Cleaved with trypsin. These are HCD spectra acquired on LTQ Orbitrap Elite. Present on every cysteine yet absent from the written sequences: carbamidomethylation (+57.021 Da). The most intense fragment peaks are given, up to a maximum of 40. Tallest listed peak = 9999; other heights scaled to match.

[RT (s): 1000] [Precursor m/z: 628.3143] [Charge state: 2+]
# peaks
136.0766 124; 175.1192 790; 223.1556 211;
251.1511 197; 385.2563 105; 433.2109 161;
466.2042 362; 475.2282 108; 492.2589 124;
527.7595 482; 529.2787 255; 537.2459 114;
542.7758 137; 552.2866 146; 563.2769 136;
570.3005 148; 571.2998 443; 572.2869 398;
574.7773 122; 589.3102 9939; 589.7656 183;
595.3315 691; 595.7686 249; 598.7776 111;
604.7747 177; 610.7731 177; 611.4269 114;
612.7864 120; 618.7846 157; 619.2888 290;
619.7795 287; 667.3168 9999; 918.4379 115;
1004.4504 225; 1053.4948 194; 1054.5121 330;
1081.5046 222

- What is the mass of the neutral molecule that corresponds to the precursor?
  Computed: 1254.614 Da. Method: (m/z − 1.00728) × 2.

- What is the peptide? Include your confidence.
  [Acetyl]-AAPNRDPPGYR
Match confidence: 99%
Lower-ranked matches: -

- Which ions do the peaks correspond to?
  b6+ = 667.3168; y5+ = 589.3102; y1+ = 175.1192; y9-NH3++ = 527.7595; y5-NH3+ = 572.2869; y9-NH3+ = 1054.5121; b10+ = 1081.5046; b5+ = 552.2866; y10-NH3++ = 563.2769; y4+ = 492.2589; imm. Y = 136.0766; b9+ = 918.4379; y4-NH3+ = 475.2282

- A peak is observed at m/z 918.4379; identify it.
  The ion b9+ accounts for m/z 918.4379: the first 9 residues (AAPNRDPPG), charge 1+.

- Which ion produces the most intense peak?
  mz=667.3168; ion=b6+; description=the first 6 residues (AAPNRD), charge 1+

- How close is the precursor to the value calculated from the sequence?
  The m/z calculates to 628.3125, so the error is +2.8 ppm.